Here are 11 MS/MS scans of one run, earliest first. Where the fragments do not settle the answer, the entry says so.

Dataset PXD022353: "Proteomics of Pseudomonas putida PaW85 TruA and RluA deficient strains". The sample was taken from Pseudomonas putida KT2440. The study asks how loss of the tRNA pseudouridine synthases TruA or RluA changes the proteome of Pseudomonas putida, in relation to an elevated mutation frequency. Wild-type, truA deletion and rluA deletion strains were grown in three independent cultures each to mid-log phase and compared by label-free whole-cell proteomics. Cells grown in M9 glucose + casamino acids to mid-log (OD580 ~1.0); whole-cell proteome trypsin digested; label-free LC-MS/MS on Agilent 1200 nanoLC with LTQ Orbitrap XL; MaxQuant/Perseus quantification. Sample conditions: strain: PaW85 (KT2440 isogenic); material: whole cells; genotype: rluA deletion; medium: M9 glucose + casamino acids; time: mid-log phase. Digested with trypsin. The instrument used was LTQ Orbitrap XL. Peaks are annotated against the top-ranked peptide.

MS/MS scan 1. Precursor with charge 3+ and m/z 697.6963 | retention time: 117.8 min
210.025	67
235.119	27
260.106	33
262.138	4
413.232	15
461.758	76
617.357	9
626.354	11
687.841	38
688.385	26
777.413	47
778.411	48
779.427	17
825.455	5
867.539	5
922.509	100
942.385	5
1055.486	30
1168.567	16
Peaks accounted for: 262.138 [y2+ +DK], 617.357 [y6+], 825.455 [y8+ +HA], 413.232 [y8++], 922.509 [y9+ +P], 461.758 [y9++], 778.411 [y14++], 260.106 [b2+ +MQ], 1055.486 [b8+], 1168.567 [b9+ +I], 235.119 [int. PH]
Sequences that fit: {"MQFKDEYLIPHAAGVKDK with an M+1 precursor": "99%"}
Formula: C95H148N24O27S
Bonds covered: 7 of 17

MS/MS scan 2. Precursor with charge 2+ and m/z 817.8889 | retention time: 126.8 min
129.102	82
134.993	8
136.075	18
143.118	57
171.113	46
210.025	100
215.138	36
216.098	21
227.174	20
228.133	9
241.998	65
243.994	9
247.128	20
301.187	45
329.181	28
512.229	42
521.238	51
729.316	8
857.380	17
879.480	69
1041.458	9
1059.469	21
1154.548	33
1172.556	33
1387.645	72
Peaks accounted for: 247.128 [y2+ +ID], 729.316 [b6+], 857.380 [b7+ +Q], 1059.469 [b9+ +TT], 1172.556 [b10+ +L], 1387.645 [b13+ +TGG], 1041.458 [b9-H2O+], 521.238 [b9-H2O++], 1154.548 [b10-H2O+], 216.098 [int. TGG], 228.133 [int. GGI], 329.181 [int. LTGG], 136.075 [immonium Y]
Sequences that fit: {"HLDYAEQTTLTGGID with an M+1 precursor": "90%"}
Formula: C70H108N18O27
Bonds covered: 5 of 14

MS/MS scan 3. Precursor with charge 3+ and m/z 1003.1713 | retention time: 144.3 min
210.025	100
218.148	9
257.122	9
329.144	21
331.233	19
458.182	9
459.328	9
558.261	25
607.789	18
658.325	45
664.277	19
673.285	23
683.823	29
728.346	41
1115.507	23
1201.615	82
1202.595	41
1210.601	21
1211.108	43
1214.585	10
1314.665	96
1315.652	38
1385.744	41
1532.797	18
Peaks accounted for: 218.148 [y2+ +AK], 331.233 [y3+ +L], 459.328 [y4+ +K], 1202.595 [y10+], 1211.108 [y22++], 329.144 [b3+ +AEQ], 458.182 [b4+ +E], 1115.507 [b10+], 558.261 [b10++], 1214.585 [b11+ +V], 607.789 [b11++], 1315.652 [b12+ +T], 658.325 [b12++], 728.346 [b14-H2O++], 257.122 [int. QQ]
Sequences that fit: {"AEQEKSVDVEVTSAFALDQEQQDKLAK with an M+1 precursor": "90%"}
Formula: C128H208N34O49
Bonds covered: 10 of 26

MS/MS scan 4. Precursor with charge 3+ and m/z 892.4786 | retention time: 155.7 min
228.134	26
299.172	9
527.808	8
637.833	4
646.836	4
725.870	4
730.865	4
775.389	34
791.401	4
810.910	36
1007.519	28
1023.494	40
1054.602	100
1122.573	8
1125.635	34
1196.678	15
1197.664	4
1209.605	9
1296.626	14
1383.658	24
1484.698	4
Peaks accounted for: 1054.602 [y10+], 527.808 [y10++], 1125.635 [y11+ +A], 1196.678 [y12+ +A], 1007.519 [b9+], 646.836 [b12++ +PTS], 775.389 [b14++ +WA], 810.910 [b15++ +A], 637.833 [b12-H2O++], 730.865 [b13-H2O++]
Sequences that fit: {"LGDLRVESHPTSWAAPNATLIGNVR with an M+1 precursor": "60%"}

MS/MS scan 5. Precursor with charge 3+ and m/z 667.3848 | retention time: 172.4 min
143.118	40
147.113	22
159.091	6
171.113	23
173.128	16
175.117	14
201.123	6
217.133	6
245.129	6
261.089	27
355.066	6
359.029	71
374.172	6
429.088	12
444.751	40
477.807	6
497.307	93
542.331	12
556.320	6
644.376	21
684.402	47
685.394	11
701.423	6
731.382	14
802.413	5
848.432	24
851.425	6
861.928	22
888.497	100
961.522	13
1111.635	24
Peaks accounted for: 147.113 [y1+ +K], 497.307 [y5+], 644.376 [y6+ +F], 888.497 [y8+ +PF], 444.751 [y8++], 684.402 [b6+], 1111.635 [b10+], 556.320 [b10++], 143.118 [int. GL-CO], 171.113 [int. GL], 217.133 [int. PF-CO], 245.129 [int. PF], 374.172 [int. EPF]
Sequences that fit: {"ALRETIKGLEPFFPPGVK with an M+1 precursor": "90%"}
Formula: C95H151N23O24
Bonds covered: 5 of 17

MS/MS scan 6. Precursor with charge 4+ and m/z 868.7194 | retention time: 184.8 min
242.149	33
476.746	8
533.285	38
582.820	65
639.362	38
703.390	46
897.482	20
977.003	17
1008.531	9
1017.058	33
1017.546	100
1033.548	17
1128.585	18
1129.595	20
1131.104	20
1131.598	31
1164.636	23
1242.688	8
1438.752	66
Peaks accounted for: 897.482 [y7+], 1438.752 [y12+], 977.003 [y17++], 1033.548 [y18++ +L], 476.746 [b9++], 533.285 [b10++ +I], 1164.636 [b11+ +V], 582.820 [b11++], 639.362 [b12++ +L], 703.390 [b13++ +Q], 1017.058 [b19++], 1008.531 [y8-H2O+], 242.149 [int. LQ]
Sequences that fit: {"VKLSTNHGDIVLQLDAEKAPLTTENFVQYVK with an M+1 precursor": "90%"}
Formula: C156H252N40O49
Bonds covered: 8 of 30

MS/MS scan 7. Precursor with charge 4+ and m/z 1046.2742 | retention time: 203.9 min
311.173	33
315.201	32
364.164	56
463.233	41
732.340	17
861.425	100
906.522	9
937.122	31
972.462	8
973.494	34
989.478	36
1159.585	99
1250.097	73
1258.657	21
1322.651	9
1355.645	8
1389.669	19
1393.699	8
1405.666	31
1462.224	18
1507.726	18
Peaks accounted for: 364.164 [y3+ +GC(+57.02)K], 463.233 [y4+ +V], 861.425 [y8+], 989.478 [y9+ +Q], 1159.585 [y11+ +GL], 1258.657 [y12+ +V], 1250.097 [b22++], 1355.645 [b24++ +PN], 937.122 [b25+++ +V], 972.462 [y9-NH3+], 311.173 [int. PNV]
Sequences that fit: {"SFYEDPSRPYGVNNKVFPNVGMPNVLVGLQGNQVVGC(+57.02)K with an M+2 precursor": "30%", "SFYEDPSRPYGVNNKVFPNVGMPN(+0.98)VLVGLQGNQVVGC(+57.02)K with an M+1 precursor": "15%"}
Either deamidation, or the instrument picked a heavier isotope.

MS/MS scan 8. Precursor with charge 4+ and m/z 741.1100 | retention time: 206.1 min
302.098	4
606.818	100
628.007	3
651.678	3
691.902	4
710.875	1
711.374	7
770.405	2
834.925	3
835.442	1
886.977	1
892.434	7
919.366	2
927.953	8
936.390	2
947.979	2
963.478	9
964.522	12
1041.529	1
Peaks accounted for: 606.818 [y9++], 770.405 [y12++ +VID], 834.925 [y13++ +E], 892.434 [y14++ +D], 927.953 [y15++ +A], 963.478 [y16++ +A], 1041.529 [y18++ +GV], 936.390 [b9+], 919.366 [b9-NH3+]
Sequences that fit: {"NTTTDQFAGVAADEVIDPRPWC(+57.02)EIVR with an M+1 precursor": "30%", "NTTTDQFAGVAADEIVDPRPWC(+57.02)EIVR with an M+1 precursor": "30%", "NTTTDQFAGVAADELVDPRPWC(+57.02)EIVR with an M+1 precursor": "30%"}

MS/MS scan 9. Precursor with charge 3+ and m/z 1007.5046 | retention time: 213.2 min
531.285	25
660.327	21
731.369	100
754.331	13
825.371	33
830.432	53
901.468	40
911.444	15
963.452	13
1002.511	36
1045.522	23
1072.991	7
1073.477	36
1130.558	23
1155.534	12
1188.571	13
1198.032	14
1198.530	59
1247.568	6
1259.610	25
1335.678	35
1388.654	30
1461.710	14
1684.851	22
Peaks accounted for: 531.285 [y4+], 660.327 [y5+ +E], 731.369 [y6+ +A], 830.432 [y7+ +V], 901.468 [y8+ +A], 1002.511 [y9+ +T], 1259.610 [y11+ +EQ], 1388.654 [y12+ +E]
Sequences that fit: {"TVSSIQAM(+15.99)NQQIATAAEEQTAVAEEINR with an M+1 precursor": "80%", "TVSSIQAM(+15.99)N(+0.98)QQIATAAEEQTAVAEEINR": "5%"}
Either deamidation, or the instrument picked a heavier isotope.

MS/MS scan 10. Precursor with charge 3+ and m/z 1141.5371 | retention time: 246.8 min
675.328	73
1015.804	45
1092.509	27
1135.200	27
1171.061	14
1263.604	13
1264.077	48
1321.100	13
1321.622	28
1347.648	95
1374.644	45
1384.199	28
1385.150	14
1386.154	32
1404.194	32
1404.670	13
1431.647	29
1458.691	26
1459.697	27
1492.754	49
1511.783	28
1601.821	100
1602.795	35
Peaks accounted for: 675.328 [y6+], 1263.604 [y22++], 1321.100 [y23++ +D], 1385.150 [y24++ +K], 1458.691 [y25++ +F], 1431.647 [b12+], 1135.200 [parent-H2O+++]
Sequences that fit: {"FTEGAFKDWGYEVARDEFGAELLDGGPWMK with an M+1 precursor": "60%"}

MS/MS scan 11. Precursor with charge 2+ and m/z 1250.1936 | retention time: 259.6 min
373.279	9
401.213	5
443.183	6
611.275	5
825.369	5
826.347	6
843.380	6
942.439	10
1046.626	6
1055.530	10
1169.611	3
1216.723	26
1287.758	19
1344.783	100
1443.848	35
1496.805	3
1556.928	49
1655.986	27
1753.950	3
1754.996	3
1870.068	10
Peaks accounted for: 373.279 [y3+ +LLK], 1046.626 [y10+], 1216.723 [y12+ +GI], 1287.758 [y13+ +A], 1344.783 [y14+ +G], 1443.848 [y15+ +V], 1556.928 [y16+ +L], 1655.986 [y17+ +V], 1870.068 [y19+ +DV], 443.183 [b4+], 843.380 [b8+], 942.439 [b9+ +V], 1055.530 [b10+ +L], 611.275 [b6-H2O+], 825.369 [b8-H2O+], 826.347 [b8-NH3+]
Sequences that fit: {"AQNESVDVVLVGAGIMSATLAVLLK with an M+1 precursor": "90%"}
Formula: C110H192N28O35S
Bonds covered: 10 of 24